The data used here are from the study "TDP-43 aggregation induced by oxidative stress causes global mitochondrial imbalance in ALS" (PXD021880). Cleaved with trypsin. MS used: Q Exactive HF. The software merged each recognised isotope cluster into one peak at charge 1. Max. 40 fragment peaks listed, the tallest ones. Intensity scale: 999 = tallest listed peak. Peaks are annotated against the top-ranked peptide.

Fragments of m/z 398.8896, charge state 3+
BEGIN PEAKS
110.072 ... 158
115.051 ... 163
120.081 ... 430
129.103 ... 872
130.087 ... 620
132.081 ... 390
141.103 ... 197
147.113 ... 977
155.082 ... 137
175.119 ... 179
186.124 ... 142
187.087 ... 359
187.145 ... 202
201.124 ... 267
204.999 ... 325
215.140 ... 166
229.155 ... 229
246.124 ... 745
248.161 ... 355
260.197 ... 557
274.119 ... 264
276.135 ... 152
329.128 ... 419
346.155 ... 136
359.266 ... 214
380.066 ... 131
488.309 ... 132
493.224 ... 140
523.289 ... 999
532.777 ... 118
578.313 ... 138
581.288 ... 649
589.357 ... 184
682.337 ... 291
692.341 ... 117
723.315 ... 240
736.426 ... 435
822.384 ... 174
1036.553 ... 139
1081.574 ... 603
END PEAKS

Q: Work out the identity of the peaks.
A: y1 = 147.11, y1-H2O = 129.10, a2 = 246.12, y1-NH3 = 130.09, y8 = 1081.57, y2 = 260.20, y6 = 736.43, Imm-F = 120.08, y3 = 359.27, y5 = 589.36, internal C[Carbamidomethyl]K[Carbamidomethyl]F = 493.22, internal C[Carbamidomethyl]K[Carbamidomethyl] = 346.16, y4 = 488.31, y8-NH3++ = 532.78

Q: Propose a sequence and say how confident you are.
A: {"IC[Carbamidomethyl]K[Carbamidomethyl]FTEVLK": 0.90}

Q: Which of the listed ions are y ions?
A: y1, y2, y3, y4, y5, y6 and y8.

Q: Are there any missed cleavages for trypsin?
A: Count: 0.

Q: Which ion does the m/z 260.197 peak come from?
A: What appears at m/z 260.197 is y2, namely the last 2 residues (LK), charge 1+.

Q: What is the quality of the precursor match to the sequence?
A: The calculated value is m/z 398.8899, and the resulting error is -0.7 ppm.